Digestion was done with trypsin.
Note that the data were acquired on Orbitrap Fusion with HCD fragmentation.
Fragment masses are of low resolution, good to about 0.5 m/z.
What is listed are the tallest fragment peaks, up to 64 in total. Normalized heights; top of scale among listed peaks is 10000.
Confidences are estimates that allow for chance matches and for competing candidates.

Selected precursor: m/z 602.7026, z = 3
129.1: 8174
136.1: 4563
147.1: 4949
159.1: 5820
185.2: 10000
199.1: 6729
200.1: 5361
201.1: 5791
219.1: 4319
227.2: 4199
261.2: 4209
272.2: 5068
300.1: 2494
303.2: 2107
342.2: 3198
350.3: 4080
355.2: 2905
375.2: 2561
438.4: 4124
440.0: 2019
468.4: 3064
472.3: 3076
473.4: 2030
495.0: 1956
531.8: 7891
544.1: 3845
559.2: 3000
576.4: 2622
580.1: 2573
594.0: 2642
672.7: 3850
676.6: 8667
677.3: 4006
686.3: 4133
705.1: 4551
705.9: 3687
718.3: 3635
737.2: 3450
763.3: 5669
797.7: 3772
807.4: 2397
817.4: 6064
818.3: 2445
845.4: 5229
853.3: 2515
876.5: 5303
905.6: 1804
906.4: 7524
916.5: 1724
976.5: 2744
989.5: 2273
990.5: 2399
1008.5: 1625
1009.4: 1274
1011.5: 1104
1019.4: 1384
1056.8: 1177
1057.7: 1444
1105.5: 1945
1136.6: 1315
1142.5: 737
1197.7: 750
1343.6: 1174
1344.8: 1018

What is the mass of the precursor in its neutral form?
1805.086 Da, found by subtracting 1.00728 from the m/z and multiplying the difference by 3.

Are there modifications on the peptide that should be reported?
No modification to report.

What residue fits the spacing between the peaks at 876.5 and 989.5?
It works out to 113.0, which fits leucine or isoleucine (L/I) (residue mass 113.1).

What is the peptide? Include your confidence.
#1 VIHILIQLIEKEMVK	firm

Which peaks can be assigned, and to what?
ion	m/z
y(1)-18	129.1
y(1)	147.1
a(2)	185.2
b(3)	350.3
y(8)(2+)	495.0
y(9)(2+)	559.2
b(5)	576.4
y(11)(2+)	672.7
y(6)	763.3
y(13)(2+)	797.7
b(7)	817.4
b(7) M+1	818.3
y(7)	876.5
y(8)	989.5
y(11)	1343.6
y(11) M+1	1344.8

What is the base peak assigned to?
m/z 185.2 is identified as a(2), representing the first 2 residues (VI), charge 1+, minus CO.

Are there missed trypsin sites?
The chain stayed uncut after K11, which makes 1.